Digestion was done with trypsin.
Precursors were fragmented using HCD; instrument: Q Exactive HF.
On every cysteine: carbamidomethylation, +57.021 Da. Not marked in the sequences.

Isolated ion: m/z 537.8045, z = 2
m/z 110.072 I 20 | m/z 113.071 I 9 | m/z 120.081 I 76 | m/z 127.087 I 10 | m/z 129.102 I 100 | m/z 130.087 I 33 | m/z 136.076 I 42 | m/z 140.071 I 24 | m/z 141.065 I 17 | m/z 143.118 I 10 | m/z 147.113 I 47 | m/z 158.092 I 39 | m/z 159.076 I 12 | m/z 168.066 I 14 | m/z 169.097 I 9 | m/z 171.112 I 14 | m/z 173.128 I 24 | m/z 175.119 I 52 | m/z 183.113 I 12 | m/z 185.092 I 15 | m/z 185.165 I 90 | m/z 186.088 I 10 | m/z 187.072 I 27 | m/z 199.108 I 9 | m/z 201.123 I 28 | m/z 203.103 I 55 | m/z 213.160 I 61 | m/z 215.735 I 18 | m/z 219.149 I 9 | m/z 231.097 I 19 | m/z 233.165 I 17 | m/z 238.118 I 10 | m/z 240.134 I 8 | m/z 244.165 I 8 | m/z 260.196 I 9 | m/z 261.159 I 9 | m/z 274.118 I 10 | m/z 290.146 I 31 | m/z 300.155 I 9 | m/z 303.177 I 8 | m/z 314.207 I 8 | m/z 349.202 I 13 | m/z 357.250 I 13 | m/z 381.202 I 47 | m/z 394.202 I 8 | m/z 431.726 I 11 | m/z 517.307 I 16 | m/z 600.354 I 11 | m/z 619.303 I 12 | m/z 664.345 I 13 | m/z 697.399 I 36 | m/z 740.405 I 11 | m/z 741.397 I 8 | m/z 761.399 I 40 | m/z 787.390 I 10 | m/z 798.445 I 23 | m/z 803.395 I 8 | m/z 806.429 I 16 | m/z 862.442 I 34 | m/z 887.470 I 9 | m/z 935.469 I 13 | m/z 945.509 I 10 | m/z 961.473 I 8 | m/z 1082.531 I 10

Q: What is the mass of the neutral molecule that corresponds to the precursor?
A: Evaluating 2 × (m/z − 1.00728) gives 1073.594 Da.

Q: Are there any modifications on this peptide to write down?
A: Yes, it carries oxidation on M5.

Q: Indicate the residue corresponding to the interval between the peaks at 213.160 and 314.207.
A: The spacing of 101.047 matches threonine (T), whose residue mass is 101.048.

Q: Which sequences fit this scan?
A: LVTPM[+15.9949]TLQR
Confidence: high

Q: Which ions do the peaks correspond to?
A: 175.119 y1; 303.177 y2; 517.307 y4; 664.345 y5; 761.399 y6; 381.202 y6(2+); 862.442 y7; 431.726 y7(2+); 213.160 b2; 314.207 b3; 158.092 y1-NH3; 697.399 y6-CH4SO; 349.202 y6-CH4SO(2+); 798.445 y7-CH4SO; 185.165 a2